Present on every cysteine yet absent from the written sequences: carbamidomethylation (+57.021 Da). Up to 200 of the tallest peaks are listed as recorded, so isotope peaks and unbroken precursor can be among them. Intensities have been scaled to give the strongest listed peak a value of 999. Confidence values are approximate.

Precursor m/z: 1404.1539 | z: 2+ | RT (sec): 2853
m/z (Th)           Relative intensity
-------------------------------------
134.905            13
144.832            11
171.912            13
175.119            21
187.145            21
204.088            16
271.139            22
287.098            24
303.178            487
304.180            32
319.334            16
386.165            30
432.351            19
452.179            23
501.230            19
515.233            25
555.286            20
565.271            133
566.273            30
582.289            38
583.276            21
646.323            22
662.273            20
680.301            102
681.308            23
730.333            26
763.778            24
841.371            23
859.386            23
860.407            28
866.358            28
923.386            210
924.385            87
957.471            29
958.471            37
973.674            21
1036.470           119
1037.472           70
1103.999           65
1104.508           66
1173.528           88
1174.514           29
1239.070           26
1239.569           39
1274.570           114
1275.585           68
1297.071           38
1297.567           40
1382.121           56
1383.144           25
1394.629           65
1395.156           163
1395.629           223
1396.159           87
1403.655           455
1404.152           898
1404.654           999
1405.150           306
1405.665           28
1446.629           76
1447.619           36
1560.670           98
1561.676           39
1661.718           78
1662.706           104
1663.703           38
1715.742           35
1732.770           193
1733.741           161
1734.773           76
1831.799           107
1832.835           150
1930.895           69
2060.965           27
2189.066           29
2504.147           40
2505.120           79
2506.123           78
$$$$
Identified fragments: 175.119: y1, 187.145: a2, 271.139: int NGV, 287.098: int DNG, 303.178: y2, 304.180: y2 13C, 386.165: int DNGV, 501.230: b5, 565.271: y4, 566.273: y4 13C, 582.289: b6-H2O, 583.276: b6-NH3, 680.301: y5, 681.308: y5 13C, 730.333: b7-NH3, 859.386: b8-NH3, 866.358: y7, 923.386: y8, 924.385: y8 13C, 957.471: b9-H2O, 958.471: b9-H2O 13C, 1036.470: y9, 1037.472: y9 13C, 1103.999: y20 2+, 1104.508: y20 2+ 13C, 1173.528: y10, 1239.070: y23 2+, 1239.569: y23 2+ 13C, 1274.570: y11, 1403.655: precursor 2+, 1404.152: precursor 2+ 13C, 1404.654: precursor 2+ 13C2, 1405.150: precursor 2+ 13C3, 1446.629: y13, 1560.670: y14, 1561.676: y14 13C, 1661.718: y15, 1715.742: y16-NH3, 1732.770: y16, 1930.895: y18, 2504.147: b24
Candidate peptides:
1) TIDNGVFEVVATNGDTHLGGEDFDQR picked at isotope +1 - strong
Elemental formula: C119H180N34O45 | Calculated monoisotopic mass: 2805.2842 Da | Protein: Endoplasmic reticulum chaperone BiP (HSPA5, P11021) | Taxon: Homo sapiens | Precursor neutral mass: 2806.293 Da (M+1 peak) | Residues whose order the peaks leave open: T1-D3, N4-G5, F7-E8, G14-D15, G20-E21, F23-D24

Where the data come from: Species sampled: Homo sapiens. Fragmentation method: HCD.